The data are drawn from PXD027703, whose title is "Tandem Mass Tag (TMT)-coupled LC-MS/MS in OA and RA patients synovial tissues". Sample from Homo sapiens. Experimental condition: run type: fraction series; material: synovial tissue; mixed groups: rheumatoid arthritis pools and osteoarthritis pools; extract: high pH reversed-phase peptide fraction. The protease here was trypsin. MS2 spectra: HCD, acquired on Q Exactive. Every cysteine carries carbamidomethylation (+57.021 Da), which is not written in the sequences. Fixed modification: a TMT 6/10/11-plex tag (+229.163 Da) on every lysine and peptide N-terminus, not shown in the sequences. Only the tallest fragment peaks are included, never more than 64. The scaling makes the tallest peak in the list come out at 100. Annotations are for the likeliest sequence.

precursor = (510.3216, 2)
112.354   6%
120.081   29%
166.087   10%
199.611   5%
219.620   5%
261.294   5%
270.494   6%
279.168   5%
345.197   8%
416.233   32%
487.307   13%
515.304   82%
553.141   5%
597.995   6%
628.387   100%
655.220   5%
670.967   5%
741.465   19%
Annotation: 166.087: y1, 279.168: y2, 345.197: b1, 416.233: b2, 515.304: b3, 628.387: b4, 741.465: b5, 487.307: a3, 120.081: imm. F
Interpretation: DAVLLLF (confidence 0.99)
Molecular formula: C47[13C]4H83N8[15N]O12; Calculated monoisotopic mass: 1018.6266 Da; Mass error: +2.0 ppm; Share of listed intensity explained: 86%; Bonds covered: 6 of 6; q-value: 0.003; Protein match: ADP-ribosylation factor 4 (ARF4, P18085); Species: Homo sapiens; Observed mass: 1018.629 Da; Order not fixed by the main ion series: none